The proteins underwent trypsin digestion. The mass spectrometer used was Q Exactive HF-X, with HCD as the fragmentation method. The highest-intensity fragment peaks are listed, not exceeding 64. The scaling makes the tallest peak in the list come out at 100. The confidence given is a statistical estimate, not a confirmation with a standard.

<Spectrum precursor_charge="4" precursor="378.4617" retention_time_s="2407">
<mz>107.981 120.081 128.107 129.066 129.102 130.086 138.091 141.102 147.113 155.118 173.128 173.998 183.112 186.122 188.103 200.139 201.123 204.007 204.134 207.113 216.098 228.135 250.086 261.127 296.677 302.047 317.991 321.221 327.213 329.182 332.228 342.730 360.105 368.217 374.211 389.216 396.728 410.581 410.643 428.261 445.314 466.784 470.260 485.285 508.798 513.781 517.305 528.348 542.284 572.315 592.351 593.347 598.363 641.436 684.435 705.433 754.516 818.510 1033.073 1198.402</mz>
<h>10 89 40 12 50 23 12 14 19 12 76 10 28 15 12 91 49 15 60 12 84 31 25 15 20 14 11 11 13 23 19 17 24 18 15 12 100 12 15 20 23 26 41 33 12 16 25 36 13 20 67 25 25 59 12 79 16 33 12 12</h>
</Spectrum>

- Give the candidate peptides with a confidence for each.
  1. RIGTGSFGTVFRGR	very high, 99%

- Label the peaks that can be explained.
    396.728 y7(2+)
  120.081 imm F
  216.098 internal GTG
  470.260 y8(2+)
  485.285 b5
  329.182 internal IGTG
  130.086 y3(3+)
  428.261 b4
  572.315 b6
  368.217 y6(2+)
  513.781 y9(2+)
  374.211 parent-NH3(4+)
  327.213 b3
  542.284 y10(2+)
Probable second peptide in the scan: VTNILM[Oxidation]LKGK, 3+, precursor 378.23. Ions: y1 147.113, b2 201.123, y2 204.134, y3 332.228, y4 445.314, y5 592.351, y6 705.433